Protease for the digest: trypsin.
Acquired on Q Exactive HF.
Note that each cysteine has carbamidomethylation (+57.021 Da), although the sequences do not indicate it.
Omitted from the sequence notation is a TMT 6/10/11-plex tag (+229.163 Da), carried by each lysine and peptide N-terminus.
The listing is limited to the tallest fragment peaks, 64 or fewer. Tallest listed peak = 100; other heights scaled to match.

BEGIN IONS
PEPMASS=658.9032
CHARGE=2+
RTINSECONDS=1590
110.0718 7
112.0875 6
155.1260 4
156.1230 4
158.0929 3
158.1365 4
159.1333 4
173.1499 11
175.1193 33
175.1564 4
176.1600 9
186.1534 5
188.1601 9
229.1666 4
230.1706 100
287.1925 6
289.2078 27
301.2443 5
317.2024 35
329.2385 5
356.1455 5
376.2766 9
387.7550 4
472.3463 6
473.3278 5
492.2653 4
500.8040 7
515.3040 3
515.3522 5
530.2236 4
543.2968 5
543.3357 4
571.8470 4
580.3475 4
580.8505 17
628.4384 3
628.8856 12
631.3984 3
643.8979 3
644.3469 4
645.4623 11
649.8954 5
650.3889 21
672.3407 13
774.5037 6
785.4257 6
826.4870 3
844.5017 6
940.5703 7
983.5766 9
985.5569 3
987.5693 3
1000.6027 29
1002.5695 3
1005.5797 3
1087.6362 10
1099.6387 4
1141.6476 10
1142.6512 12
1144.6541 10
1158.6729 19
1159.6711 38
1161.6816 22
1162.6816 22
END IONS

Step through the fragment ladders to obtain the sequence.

At charge 2+, a precursor m/z of 658.9032 gives a neutral mass of 1315.792 Da.

The y ladder begins at 19.018 (water plus a proton) and is read from the C-terminus:
y1 175.1193: +156.1015 = R
y3 645.4623: +470.3430 = perhaps K(+229.16) + L/I (order unknown)
y4 774.5037: +129.0414 = E
y6 1000.6027: +226.0990 = perhaps E + P (order unknown)
The last y ion falls 316.20 short of MH+, which corresponds to S with the terminal +229.16

b series read N-terminus first; origin at a proton (1.007):
b1 317.2024: +316.1951 = S with the terminal +229.16
b3 543.2968: +226.0944 = perhaps E + P (order unknown)
b4 672.3407: +129.0439 = E
b5 785.4257: +113.0850 = L/I
From the last b ion to the whole peptide (MH+, less water): 513.36 = perhaps K(+229.16) + R (order unknown)

Given the precursor mass, the b ion at 785.4257 and the y ion at 175.1193 break bonds that are 357.26 apart: K(+229.16)

Result: S<226.0944>ELKR, incomplete where a mass is shown. L = Leu or Ile.

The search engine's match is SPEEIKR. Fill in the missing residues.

226.0944: PE, 226.095 by calculation
The whole peptide comes to 1315.787 Da, against 1315.792 measured.

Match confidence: 90%
Annotation:
ion	m/z
y1 +R	175.1193
y3 +IK	645.4623
y4 +E	774.5037
y4²⁺	387.7550
y6 +PE	1000.6027
y6²⁺	500.8040
b1 +S	317.2024
b3 +PE	543.2968
b4 +E	672.3407
b5 +I	785.4257
b6²⁺ +K	571.8470
y1-NH3	158.0929
y2-NH3	515.3522
y3-NH3	628.4384
y6-NH3	983.5766
a1	289.2078
a3	515.3040
a4	644.3469
p-H2O²⁺	649.8954
p-NH3²⁺	650.3889
PEE internal	356.1455
PEEIK internal	826.4870
Imm-R-NH3	112.0875
intact tag	230.1706